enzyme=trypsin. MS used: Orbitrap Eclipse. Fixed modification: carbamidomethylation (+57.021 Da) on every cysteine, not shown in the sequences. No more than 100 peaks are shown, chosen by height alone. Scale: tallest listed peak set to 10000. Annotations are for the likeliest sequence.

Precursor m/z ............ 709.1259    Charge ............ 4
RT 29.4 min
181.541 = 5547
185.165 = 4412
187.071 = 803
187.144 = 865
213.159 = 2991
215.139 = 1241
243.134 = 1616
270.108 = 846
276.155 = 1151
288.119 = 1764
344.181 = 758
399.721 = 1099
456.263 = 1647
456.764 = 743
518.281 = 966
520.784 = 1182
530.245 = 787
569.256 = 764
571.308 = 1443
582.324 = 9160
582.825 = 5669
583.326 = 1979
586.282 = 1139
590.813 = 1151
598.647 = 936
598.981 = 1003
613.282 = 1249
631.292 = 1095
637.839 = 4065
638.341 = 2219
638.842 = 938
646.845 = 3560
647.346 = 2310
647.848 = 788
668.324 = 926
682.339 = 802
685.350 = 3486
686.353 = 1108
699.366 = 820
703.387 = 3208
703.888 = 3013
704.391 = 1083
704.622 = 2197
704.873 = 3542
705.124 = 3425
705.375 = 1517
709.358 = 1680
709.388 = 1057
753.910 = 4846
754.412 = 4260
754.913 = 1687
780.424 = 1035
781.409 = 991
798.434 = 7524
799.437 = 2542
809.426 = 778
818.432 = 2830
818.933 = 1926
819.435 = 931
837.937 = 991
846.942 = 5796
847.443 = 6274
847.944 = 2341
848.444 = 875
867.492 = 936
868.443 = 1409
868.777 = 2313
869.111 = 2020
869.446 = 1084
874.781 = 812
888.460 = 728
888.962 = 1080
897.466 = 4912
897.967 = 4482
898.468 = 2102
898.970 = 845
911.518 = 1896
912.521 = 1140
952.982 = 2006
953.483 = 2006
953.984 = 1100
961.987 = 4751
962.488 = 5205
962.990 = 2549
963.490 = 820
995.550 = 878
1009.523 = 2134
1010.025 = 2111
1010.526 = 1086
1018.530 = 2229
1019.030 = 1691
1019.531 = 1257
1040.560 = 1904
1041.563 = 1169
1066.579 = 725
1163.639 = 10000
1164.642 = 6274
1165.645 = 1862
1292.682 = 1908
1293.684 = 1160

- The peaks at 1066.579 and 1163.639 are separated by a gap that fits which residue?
  The spacing comes out at 97.060. That corresponds to proline (P), residue mass 97.053.

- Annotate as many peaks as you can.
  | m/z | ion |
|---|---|
| 1163.64 | y11 |
| 582.32 | y11²⁺ |
| 798.43 | b8 |
| 847.44 | y16²⁺ M+1 |
| 1164.64 | y11 M+1 |
| 846.94 | y16²⁺ |
| 582.83 | y11²⁺ M+1 |
| 962.49 | y18²⁺ M+1 |
| 897.47 | y17²⁺ |
| 753.91 | y14²⁺ |
| 961.99 | y18²⁺ |
| 897.97 | y17²⁺ M+1 |
| 185.17 | a2 |
| 754.41 | y14²⁺ M+1 |
| 637.84 | y12-H2O²⁺ |
| 646.85 | y12²⁺ |
| 704.87 | parent-NH3⁴⁺ |
| 685.35 | b7 |
| 705.12 | parent-NH3⁴⁺ M+1 |
| 703.39 | y13²⁺ |
| 703.89 | y13²⁺ M+1 |
| 213.16 | b2 |
| 818.43 | y15²⁺ |
| 962.99 | y18²⁺ M+2 |
| 799.44 | b8 M+1 |
| 847.94 | y16²⁺ M+2 |
| 647.35 | y12²⁺ M+1 |
| 1018.53 | y19²⁺ |
| 638.34 | y12-H2O²⁺ M+1 |
| 704.62 | parent-H2O⁴⁺ |
| 1009.52 | y19-H2O²⁺ |
| 1010.03 | y19-H2O²⁺ M+1 |
| 898.47 | y17²⁺ M+2 |
| 952.98 | y18-H2O²⁺ |
| 953.48 | y18-H2O²⁺ M+1 |
| 583.33 | y11²⁺ M+2 |
| 818.93 | y15²⁺ M+1 |
| 1292.68 | y12 |
| 1040.56 | b10 |
| 911.52 | b9 |
| 1165.65 | y11 M+2 |
| 288.12 | int(GET) |
| 1019.03 | y19²⁺ M+1 |
| 754.91 | y14²⁺ M+2 |
| 243.13 | int(LE) |
| 705.38 | parent-NH3⁴⁺ M+2 |
| 571.31 | b6 |
| 1019.53 | y19²⁺ M+2 |
| 215.14 | int(TL) |
| 1041.56 | b10 M+1 |
| 1293.68 | y12 M+1 |
| 276.16 | y2 |
| 912.52 | b9 M+1 |
| 686.35 | b7 M+1 |
| 953.98 | y18-H2O²⁺ M+2 |
| 1010.53 | y19-H2O²⁺ M+2 |
| 704.39 | y13²⁺ M+2 |
| 888.96 | y17-H2O²⁺ M+1 |
| 780.42 | b8-H2O |
| 598.98 | y17³⁺ M+1 |
| 837.94 | y16-H2O²⁺ |
| 781.41 | b8-NH3 |
| 518.28 | y4 |
| 638.84 | y12-H2O²⁺ M+2 |
| 598.65 | y17³⁺ |
| 867.49 | y7 |
| 819.44 | y15²⁺ M+2 |
| 668.32 | b7-NH3 |
| 995.55 | y9 |
| 848.44 | y16²⁺ M+3 |
| 187.14 | int(TL-CO) |
| 270.11 | int(GET-H2O) |
| 898.97 | y17²⁺ M+3 |
| 963.49 | y18²⁺ M+3 |
| 187.07 | int(GE) |
| 647.85 | y12²⁺ M+2 |
| 809.43 | y15-H2O²⁺ |
| 344.18 | int(LET) |
| 888.46 | y17-H2O²⁺ |
| 1066.58 | y10 |

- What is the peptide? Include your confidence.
  VLGETANILETGETLEPAGAHLVLEEK
Match probability: 99%

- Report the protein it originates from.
  A-kinase anchor protein 12 (AKAP12, Q02952), residues 1430 to 1456.

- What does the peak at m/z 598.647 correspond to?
  mz=598.647; ion=y17³⁺; description=the last 17 residues (TGETLEPAGAHLVLEEK), charge 3+